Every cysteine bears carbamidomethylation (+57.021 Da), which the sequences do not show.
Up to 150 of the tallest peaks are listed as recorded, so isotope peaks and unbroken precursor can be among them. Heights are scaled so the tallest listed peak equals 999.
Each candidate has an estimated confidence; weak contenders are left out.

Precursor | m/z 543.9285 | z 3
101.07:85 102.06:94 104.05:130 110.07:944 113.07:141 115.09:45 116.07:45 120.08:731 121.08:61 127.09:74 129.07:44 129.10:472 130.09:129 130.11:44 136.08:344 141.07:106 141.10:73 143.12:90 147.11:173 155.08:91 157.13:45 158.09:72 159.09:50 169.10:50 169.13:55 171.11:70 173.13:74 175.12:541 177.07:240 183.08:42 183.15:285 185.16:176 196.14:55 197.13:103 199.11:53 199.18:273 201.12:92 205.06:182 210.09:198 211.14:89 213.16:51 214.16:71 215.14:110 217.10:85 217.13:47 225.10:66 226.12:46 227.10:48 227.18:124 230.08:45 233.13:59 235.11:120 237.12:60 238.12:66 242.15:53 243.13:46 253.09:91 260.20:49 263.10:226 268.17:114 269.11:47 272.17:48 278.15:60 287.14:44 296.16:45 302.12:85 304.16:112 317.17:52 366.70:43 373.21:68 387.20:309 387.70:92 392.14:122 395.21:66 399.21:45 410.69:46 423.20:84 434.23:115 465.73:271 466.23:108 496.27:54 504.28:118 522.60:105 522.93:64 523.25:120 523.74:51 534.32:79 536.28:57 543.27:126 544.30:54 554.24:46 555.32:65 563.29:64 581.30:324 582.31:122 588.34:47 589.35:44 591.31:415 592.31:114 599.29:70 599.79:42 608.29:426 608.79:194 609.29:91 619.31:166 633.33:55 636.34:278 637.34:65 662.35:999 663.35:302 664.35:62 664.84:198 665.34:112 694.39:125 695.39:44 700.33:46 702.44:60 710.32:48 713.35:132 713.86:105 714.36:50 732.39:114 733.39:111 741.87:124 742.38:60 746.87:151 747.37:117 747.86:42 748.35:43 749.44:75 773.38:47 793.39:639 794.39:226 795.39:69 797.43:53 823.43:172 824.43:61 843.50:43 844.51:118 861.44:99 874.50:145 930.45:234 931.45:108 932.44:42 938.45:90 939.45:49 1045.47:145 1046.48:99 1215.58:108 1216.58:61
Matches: {"M[+15.9949]GPLGLDHMASSIER": "confident"}
Modified residues: oxidation on M1; Elemental formula: C67H112N20O23S2; Theoretical neutral mass: 1628.7651 Da; Mass error: -0.9 ppm; Share of listed intensity explained: 53%; Bonds covered: 12 of 14; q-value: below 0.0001; Protein match: Heterogeneous nuclear ribonucleoprotein M (HNRNPM, P52272); Location: 457-471; Order not fixed by the main ion series: G5-L6, S12-I13
What each peak is: immonium E (102.06); immonium M (104.05); immonium H (110.07); int. GP-CO (127.09); b(2)-CH4SO (141.07); int. LG-CO (143.12); int. GP (155.08); y(1)-NH3 (158.09); int. LG (171.11); int. SI-CO (173.13); y(1) (175.12); a(2) (177.07); int. PL-CO (183.15); int. SI (201.12); b(2) (205.06); int. PL (211.14); int. IE-CO (215.14); int. DH-CO (225.10); b(3)-CH4SO (238.12); int. IE (243.13); int. DH (253.09); int. GPL (268.17); int. HM (269.11); y(2)-NH3 (287.14); y(5)++ (296.16); b(3) (302.12); y(2) (304.16); int. GLDH (423.20); y(8)++ (465.73); y(8)++ 13C (466.23); int. PLGLD (496.27); y(4) (504.28); prec-CH4SO+++ (522.60); prec-CH4SO+++ 13C (522.93); y(9)++ (523.25); y(5) (591.31); y(5) 13C (592.31); y(11)-H2O++ (599.29); y(11)++ (608.29); y(11)++ 13C (608.79); y(11)++ 13C2 (609.29); int. PLGLDH (633.33); b(7)-CH4SO (636.34); b(7)-CH4SO 13C (637.34); y(6) (662.35); y(6) 13C (663.35); y(6) 13C2 (664.35); y(12)++ (664.84); y(12)++ 13C (665.34); b(7) (700.33); y(14)++ (741.87); y(14)++ 13C (742.38); y(7) (793.39); y(7) 13C (794.39); y(7) 13C2 (795.39); y(8) (930.45); y(8) 13C (931.45); y(9) (1045.47); y(9) 13C (1046.48); y(11) (1215.58); y(11) 13C (1216.58)

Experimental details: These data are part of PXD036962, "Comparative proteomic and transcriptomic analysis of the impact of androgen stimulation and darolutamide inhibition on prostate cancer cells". Sample from Homo sapiens. The sample: strain: VCaP; material: prostate cancer cell line. Protein digestion was performed with trypsin. Instrument: Q Exactive Plus; fragmentation: HCD.